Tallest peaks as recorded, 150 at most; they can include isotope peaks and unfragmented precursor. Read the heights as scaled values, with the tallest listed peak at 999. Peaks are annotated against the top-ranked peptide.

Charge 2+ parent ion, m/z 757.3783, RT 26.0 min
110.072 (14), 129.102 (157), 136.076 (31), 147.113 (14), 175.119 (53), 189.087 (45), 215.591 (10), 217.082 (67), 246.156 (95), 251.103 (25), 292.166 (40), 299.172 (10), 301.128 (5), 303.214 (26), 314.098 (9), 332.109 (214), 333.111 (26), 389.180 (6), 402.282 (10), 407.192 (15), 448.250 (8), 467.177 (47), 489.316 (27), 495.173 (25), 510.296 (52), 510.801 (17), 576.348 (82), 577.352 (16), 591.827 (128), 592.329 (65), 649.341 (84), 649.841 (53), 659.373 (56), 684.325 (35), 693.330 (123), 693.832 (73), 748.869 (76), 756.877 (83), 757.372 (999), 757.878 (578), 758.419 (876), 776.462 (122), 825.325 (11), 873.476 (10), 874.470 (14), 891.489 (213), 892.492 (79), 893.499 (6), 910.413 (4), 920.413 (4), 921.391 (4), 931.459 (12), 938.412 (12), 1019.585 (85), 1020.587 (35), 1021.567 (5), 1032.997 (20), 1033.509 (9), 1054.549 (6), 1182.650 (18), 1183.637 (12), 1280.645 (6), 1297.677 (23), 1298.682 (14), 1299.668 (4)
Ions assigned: 147.11 [y_1 +K]; 303.21 [y_2 +R]; 402.28 [y_3 +V]; 489.32 [y_4 +S]; 576.35 [y_5 +S]; 776.46 [y_7 +SI]; 891.49 [y_8 +D]; 1019.59 [y_9 +K]; 510.30 [y_9^2]; 1182.65 [y_10 +Y]; 591.83 [y_10^2]; 1297.68 [y_11 +D]; 649.34 [y_11^2]; 217.08 [b_2 +SE]; 332.11 [b_3 +D]; 495.17 [b_4 +Y]; 825.33 [b_7 +KDS]; 938.41 [b_8 +I]; 684.33 [b_12^2]; 129.10 [y_1-H2O]; 873.48 [y_8-H2O]; 874.47 [y_8-NH3]; 1280.65 [y_11-NH3]; 314.10 [b_3-H2O]; 921.39 [b_8-NH3]; 189.09 [a_2]; 467.18 [a_4]; 910.41 [a_8]; 748.87 [precursor-NH3^2]; 292.17 [int(YK)]; 407.19 [int(DYK)]; 136.08 [imm Y]; 333.11 [b_3+i]; 510.80 [y_9^2+i]; 577.35 [y_5+i]; 592.33 [y_10^2+i]; 649.84 [y_11^2+i]; 892.49 [y_8+i]; 893.50 [y_8+2i]; 1020.59 [y_9+i]; 1298.68 [y_11+i]
Proposed peptide: SEDYKDSISSVRK - confident
Modified residues: none
Chemical formula: C63H104N18O25
Share of listed intensity explained: 40%
Backbone bonds with an ion: 11 of 12
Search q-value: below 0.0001
Protein match: Ankyrin repeat domain-containing protein 11 (Ankrd11, E9Q4F7)
Residues: 1373-1385
Measured neutral mass: 1512.742 Da
Residues the ladder does not order: S1-E2

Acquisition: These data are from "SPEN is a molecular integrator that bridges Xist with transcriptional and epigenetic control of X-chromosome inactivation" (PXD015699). Origin (species): Mus musculus. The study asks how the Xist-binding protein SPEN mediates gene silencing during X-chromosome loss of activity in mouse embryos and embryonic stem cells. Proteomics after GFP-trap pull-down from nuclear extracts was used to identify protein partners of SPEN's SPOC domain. Conditions of this sample: material: nuclear extract; extract: GFP-trap immunoprecipitate. The protein sample was treated with trypsin for digestion. How were the spectra acquired? On Q Exactive HF-X, using HCD.